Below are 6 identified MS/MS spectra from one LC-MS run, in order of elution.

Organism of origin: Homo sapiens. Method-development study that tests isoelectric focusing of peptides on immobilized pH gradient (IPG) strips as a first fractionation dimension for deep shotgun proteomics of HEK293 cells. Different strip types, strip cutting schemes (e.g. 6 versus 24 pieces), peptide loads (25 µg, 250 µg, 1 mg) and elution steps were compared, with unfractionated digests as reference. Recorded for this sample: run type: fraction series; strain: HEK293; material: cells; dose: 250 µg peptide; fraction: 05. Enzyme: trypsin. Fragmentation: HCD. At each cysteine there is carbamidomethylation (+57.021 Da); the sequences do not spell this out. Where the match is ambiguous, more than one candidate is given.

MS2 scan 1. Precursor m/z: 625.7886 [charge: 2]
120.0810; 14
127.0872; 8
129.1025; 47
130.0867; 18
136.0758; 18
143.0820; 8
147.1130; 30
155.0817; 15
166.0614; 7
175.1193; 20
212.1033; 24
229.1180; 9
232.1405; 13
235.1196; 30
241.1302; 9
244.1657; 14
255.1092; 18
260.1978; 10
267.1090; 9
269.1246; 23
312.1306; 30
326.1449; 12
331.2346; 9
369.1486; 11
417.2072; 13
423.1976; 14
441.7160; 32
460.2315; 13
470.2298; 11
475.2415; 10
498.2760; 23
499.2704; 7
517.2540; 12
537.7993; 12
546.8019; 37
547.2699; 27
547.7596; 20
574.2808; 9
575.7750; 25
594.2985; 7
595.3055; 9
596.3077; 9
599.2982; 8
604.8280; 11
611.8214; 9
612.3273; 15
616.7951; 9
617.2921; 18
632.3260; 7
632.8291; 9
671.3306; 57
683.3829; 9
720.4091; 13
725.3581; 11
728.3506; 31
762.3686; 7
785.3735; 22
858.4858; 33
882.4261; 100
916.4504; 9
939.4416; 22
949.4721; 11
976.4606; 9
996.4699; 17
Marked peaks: 127.0872 GP-CO internal; 155.0817 GP internal; 175.1193 y1; 212.1033 GPG internal; 232.1405 y2; 255.1092 b3; 269.1246 GPGG internal; 312.1306 b4; 369.1486 b5; 423.1976 PGGPGG internal; 441.7160 y10++; 460.2315 y4; 470.2298 y11++; 517.2540 y5; 547.2699 y13++; 574.2808 y6; 575.7750 y14++; 671.3306 y7; 728.3506 y8; 785.3735 y9; 882.4261 y10; 939.4416 y11; 996.4699 y12
Ranked matches: {"[Carbamyl]-GGPGGPGGPGGPMGR": "confident, 99%"}
Monoisotopic mass: 1249.5622 Da | Bonds covered: 13 of 14 | Neutral mass: 1249.563 Da | Residues the ladder does not order: P12-M13

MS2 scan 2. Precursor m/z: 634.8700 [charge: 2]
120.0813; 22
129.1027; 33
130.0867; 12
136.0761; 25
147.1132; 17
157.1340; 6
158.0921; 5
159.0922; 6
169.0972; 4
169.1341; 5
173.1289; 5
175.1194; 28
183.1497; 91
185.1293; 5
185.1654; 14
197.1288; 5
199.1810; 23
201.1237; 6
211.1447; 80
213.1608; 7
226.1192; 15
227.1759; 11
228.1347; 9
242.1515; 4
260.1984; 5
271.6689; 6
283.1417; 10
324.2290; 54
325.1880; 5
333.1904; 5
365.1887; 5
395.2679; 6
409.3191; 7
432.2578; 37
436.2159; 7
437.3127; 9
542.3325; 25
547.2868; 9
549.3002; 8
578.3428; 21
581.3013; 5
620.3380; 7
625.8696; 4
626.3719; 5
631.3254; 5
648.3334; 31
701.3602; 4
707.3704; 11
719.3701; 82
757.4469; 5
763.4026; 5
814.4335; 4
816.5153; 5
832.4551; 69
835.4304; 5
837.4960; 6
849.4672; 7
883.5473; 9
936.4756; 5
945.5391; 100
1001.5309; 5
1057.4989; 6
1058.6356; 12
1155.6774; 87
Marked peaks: 157.1340 IA-CO internal; 158.0921 y1-NH3; 175.1194 y1; 183.1497 PI-CO internal; 185.1293 IA internal; 199.1810 IL-CO internal; 211.1447 PI internal; 227.1759 IL internal; 324.2290 PIL internal; 333.1904 y3; 432.2578 y4; 437.3127 PILI internal; 547.2868 y5; 578.3428 y11++; 648.3334 y6; 701.3602 y7-H2O; 719.3701 y7; 832.4551 y8; 945.5391 y9; 1155.6774 y11
Ranked matches: {"[Acetyl]-APILIATDVASR": "fairly confident, 90%"}
Monoisotopic mass: 1267.7136 Da | Bonds covered: 9 of 11 | Neutral mass: 1267.725 Da | Residues the ladder does not order: P2-I3, A10-S11

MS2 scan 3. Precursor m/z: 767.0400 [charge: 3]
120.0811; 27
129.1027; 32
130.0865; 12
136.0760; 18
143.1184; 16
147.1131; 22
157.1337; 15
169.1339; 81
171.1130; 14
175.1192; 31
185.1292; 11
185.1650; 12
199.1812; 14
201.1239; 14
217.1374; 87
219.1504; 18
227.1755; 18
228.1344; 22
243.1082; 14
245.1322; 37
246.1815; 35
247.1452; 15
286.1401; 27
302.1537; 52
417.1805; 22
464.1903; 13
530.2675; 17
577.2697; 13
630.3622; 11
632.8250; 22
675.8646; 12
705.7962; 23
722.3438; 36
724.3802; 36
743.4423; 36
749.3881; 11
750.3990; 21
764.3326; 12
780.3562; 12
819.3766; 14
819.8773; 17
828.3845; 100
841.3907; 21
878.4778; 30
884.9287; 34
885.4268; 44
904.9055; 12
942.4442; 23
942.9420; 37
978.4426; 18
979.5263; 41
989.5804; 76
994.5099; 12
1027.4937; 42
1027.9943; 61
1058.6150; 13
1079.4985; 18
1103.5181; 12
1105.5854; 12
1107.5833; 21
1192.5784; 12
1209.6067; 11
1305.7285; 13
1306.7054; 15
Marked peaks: 120.0811 imm F; 129.1027 y1-H2O; 130.0865 y1-NH3; 147.1131 y1; 217.1374 a2; 245.1322 b2; 286.1401 GLD internal; 302.1537 b3; 417.1805 MGLD internal; 464.1903 PDGGH internal; 530.2675 b5; 577.2697 PDGGHL internal; 780.3562 y14++; 819.8773 y15-H2O++; 885.4268 y16++; 942.9420 y17++; 1027.9943 y19++
Ranked matches: {"IMGLDLPDGGHLTHGFM[Oxidation]TDKK": "fairly confident, 90%"}
Monoisotopic mass: 2298.1137 Da | Bonds covered: 6 of 20 | Neutral mass: 2298.098 Da | Residues the ladder does not order: I1-M2, L6-P7, D8-K20

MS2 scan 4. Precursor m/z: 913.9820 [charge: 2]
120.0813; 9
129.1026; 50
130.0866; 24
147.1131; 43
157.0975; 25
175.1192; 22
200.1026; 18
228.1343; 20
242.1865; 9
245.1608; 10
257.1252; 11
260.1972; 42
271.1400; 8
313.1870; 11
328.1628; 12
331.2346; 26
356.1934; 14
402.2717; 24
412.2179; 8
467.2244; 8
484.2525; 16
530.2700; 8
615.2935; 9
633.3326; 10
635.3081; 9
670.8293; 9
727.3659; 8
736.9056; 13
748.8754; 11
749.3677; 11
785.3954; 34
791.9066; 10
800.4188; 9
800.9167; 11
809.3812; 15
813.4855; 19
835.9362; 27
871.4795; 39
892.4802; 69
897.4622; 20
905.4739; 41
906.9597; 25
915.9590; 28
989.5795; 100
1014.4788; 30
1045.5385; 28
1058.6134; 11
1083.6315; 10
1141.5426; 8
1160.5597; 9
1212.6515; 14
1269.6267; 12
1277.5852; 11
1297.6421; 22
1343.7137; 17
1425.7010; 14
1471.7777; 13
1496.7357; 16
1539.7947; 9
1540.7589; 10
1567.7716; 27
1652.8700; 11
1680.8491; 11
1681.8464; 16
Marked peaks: 129.1026 a1; 130.0866 y1-NH3; 147.1131 y1; 157.0975 b1; 200.1026 AQ internal; 228.1343 b2; 242.1865 y2-H2O; 257.1252 QQ internal; 260.1972 y2; 271.1400 QAA internal; 328.1628 AQQ internal; 331.2346 y3; 356.1934 b3; 402.2717 y4; 412.2179 PSVQ internal; 467.2244 b4-NH3; 484.2525 b4; 615.2935 b5; 748.8754 b13++; 791.9066 y14-NH3++; 800.4188 y14++; 800.9167 y14++ 13C; 813.4855 y8; 835.9362 y15++; 905.4739 precursor-NH3++; 1014.4788 b8; 1083.6315 y10; 1297.6421 b11; 1343.7137 y12; 1425.7010 b12; 1471.7777 y13; 1496.7357 b13; 1567.7716 b14; 1652.8700 y15-H2O; 1680.8491 b15; 1681.8464 b15 13C
Ranked matches: {"[Carbamyl]-LAQQMENRPSVQAALK": "confident, 99%"}
Monoisotopic mass: 1825.9469 Da | Bonds covered: 12 of 15 | Neutral mass: 1825.949 Da | Residues the ladder does not order: N7-R8, P9-V11

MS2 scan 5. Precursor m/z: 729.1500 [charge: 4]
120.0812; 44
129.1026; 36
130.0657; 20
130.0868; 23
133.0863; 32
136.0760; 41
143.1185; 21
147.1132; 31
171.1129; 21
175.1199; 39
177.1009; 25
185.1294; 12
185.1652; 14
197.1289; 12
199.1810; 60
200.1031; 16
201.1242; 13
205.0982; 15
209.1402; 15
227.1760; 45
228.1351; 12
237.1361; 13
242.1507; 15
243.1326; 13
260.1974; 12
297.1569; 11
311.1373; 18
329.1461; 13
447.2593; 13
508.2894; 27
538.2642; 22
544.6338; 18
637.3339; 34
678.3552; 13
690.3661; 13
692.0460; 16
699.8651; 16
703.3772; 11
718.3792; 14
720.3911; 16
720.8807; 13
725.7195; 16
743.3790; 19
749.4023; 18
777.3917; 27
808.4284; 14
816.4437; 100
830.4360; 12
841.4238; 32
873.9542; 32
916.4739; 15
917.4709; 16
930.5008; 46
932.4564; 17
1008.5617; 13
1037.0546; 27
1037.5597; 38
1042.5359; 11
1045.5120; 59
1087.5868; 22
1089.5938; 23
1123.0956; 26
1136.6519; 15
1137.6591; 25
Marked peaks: 136.0760 imm Y; 175.1199 y1; 199.1810 a2; 227.1760 b2; 311.1373 EAQ-H2O internal; 329.1461 EAQ internal; 508.2894 y4; 544.6338 y14+++; 718.3792 y12++; 816.4437 y14++; 873.9542 y15++; 930.5008 y16++; 1008.5617 y18++; 1037.0546 y19++; 1037.5597 y19++ 13C; 1087.5868 y20++; 1123.0956 y21++; 1136.6519 b22-H2O++
Ranked matches: {"LLEAQIATGGVIDPVHSHRVPVDVAYR picked at isotope +1": "fairly confident, 90%"}
Monoisotopic mass: 2911.5668 Da | Bonds covered: 11 of 26 | Neutral mass: 2912.571 Da (M+1 peak) | Residues the ladder does not order: E3-I6, G10-V11, P14-V15, H16-D23, V24-Y26

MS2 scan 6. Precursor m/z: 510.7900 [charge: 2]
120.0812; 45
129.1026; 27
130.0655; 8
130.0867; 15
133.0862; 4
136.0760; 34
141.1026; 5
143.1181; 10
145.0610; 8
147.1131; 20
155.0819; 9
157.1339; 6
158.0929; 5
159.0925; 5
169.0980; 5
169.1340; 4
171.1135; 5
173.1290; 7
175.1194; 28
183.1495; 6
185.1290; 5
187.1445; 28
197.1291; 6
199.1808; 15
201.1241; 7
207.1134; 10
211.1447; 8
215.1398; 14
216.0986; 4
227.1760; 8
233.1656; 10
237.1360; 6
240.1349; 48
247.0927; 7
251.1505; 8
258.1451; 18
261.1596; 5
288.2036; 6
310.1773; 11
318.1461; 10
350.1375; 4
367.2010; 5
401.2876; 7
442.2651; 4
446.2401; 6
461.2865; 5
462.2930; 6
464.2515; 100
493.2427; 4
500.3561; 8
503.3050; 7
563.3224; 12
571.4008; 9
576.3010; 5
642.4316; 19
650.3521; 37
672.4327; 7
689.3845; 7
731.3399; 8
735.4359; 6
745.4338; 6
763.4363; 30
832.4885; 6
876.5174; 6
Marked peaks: 129.1026 y1-H2O; 130.0867 y1-NH3; 136.0760 imm Y; 145.0610 b1; 147.1131 y1; 155.0819 PG internal; 169.1340 VP-CO internal; 173.1290 LS-CO internal; 197.1291 VP internal; 199.1808 LL-CO internal; 201.1241 LS internal; 227.1760 LL internal; 240.1349 b2-H2O; 258.1451 b2; 310.1773 y2; 318.1461 PGY internal; 367.2010 y3; 446.2401 y4-H2O; 464.2515 y4; 563.3224 y5; 650.3521 y6; 763.4363 y7; 876.5174 y8
Ranked matches: {"[Carbamyl]-TLLSVPGYK": "confident, 99%"}
Monoisotopic mass: 1019.5651 Da | Bonds covered: 8 of 8 | Neutral mass: 1019.565 Da | Residues the ladder does not order: none